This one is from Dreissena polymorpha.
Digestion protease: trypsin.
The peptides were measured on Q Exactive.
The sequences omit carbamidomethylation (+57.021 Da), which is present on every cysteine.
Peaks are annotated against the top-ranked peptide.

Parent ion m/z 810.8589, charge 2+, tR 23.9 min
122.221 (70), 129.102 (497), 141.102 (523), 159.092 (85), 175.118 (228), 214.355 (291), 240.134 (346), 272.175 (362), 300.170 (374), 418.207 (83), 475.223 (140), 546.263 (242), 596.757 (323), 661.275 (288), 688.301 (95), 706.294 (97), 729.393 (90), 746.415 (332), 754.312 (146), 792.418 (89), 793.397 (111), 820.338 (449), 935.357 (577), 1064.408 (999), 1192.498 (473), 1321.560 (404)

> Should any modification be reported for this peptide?
None to report.

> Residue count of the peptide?
The peptide has 14 residues.

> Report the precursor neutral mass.
With 1.00728 as the proton mass, (m/z − 1.00728) × 2 = 1619.703 Da.

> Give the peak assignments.
y1 +R (175.118) | y4 +GGE (418.207) | y5 +G (475.223) | y6 +A (546.263) | y7 +C (706.294) | y8 +N (820.338) | y9 +D (935.357) | y10 +E (1064.408) | y11 +K (1192.498) | y11++ (596.757) | y12 +E (1321.560) | y12++ (661.275) | y13++ +W (754.312) | b2 +LW (300.170) | a2 (272.175) | imm W (159.092)

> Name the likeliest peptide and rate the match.
* LWEKEDNCAGGGER (near certain, 99%)

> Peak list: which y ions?
y1, y4, y5, y6, y7, y8, y9, y10, y11, y12 and y13.

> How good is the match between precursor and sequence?
The m/z calculates to 810.8572, so the error is +2.1 ppm.

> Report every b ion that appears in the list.
b2.